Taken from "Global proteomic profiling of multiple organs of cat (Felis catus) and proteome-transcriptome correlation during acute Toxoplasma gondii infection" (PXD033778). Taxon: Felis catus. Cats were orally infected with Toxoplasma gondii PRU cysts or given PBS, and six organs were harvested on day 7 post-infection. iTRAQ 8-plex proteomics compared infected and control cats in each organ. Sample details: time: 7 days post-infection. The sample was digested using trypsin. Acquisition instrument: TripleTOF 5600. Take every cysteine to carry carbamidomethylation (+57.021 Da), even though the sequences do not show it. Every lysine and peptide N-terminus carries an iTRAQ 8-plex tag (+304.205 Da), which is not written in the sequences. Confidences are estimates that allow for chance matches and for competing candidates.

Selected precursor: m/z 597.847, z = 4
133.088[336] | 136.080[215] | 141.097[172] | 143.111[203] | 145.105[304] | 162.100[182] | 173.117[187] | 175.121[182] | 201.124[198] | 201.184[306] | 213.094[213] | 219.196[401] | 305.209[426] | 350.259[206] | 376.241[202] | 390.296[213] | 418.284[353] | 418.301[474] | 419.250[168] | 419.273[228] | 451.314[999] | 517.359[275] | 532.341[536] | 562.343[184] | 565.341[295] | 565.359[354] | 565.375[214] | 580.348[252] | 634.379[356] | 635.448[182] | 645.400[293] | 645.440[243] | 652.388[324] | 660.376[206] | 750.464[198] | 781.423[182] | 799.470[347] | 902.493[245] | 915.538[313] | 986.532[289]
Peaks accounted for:
| m/z | ion |
|---|---|
| 451.31 | y1 +K |
| 418.30 | b1 +I |
| 565.36 | b2 +F |
| 652.39 | b3 +S |
| 799.47 | b4 +F |
| 634.38 | b3-H2O |
| 390.30 | a1 |
| 305.21 | cleaved tag |
Best hit: IFSFLLNTLQENVNK 90%
Chemical formula: C96[13C]14H178N26[15N]2O30 | Matched intensity: 30% | Backbone bonds with an ion: 5 of 14 | Protein match: Importin N-terminal domain-containing protein (XPO5, A0ABI7ZAZ4) | Taxon: Felis catus | Precursor neutral mass: 2387.359 Da | Residues whose order the peaks leave open: L5-N14